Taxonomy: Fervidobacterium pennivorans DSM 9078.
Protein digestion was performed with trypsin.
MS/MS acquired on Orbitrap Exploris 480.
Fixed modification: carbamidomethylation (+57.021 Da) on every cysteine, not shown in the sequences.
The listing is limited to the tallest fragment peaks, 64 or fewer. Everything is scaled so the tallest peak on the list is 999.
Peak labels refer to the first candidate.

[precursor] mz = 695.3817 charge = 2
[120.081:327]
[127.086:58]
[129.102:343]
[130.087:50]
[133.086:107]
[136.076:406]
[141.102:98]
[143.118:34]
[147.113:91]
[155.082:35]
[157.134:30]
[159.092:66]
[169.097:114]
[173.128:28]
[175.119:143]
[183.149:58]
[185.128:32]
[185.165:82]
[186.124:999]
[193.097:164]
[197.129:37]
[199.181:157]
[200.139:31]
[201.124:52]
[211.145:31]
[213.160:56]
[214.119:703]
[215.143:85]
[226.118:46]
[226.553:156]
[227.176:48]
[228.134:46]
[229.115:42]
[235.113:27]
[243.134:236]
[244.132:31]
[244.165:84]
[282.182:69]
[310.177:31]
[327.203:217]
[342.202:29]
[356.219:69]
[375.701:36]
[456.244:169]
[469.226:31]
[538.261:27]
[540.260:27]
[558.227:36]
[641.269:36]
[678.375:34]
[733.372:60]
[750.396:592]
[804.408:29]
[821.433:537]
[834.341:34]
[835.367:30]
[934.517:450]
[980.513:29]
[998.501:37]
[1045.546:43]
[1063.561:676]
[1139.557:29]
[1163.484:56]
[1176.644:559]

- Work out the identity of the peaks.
  m/z 175.12: y1+ +R
m/z 469.23: y3+ +YM
m/z 540.26: y4+ +A
m/z 750.40: y6+ +PL
m/z 375.70: y6++
m/z 821.43: y7+ +A
m/z 934.52: y8+ +I
m/z 1063.56: y9+ +E
m/z 1176.64: y10+ +I
m/z 214.12: b2+ +NV
m/z 327.20: b3+ +I
m/z 456.24: b4+ +E
m/z 733.37: y6-NH3+
m/z 804.41: y7-NH3+
m/z 1045.55: y9-H2O+
m/z 310.18: b3-NH3+
m/z 186.12: a2+
m/z 141.10: internal AP-CO
m/z 157.13: internal IA-CO
m/z 169.10: internal AP
m/z 183.15: internal PL-CO
m/z 185.13: internal IA
m/z 185.17: internal VI-CO
m/z 211.15: internal PL
m/z 213.16: internal VI
m/z 243.13: internal IE
m/z 282.18: internal IAP
m/z 342.20: internal VIE
m/z 356.22: internal IEI
m/z 136.08: immonium Y

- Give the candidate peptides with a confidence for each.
  NVIEIAPLAYMR
Estimated probability: 99%

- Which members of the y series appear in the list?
  y1, y3, y4, y6, y7, y8, y9 and y10.

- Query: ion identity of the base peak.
  That peak, m/z 186.124, is a2+: the first 2 residues (NV), charge 1+, minus CO.

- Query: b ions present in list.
  b2, b3 and b4.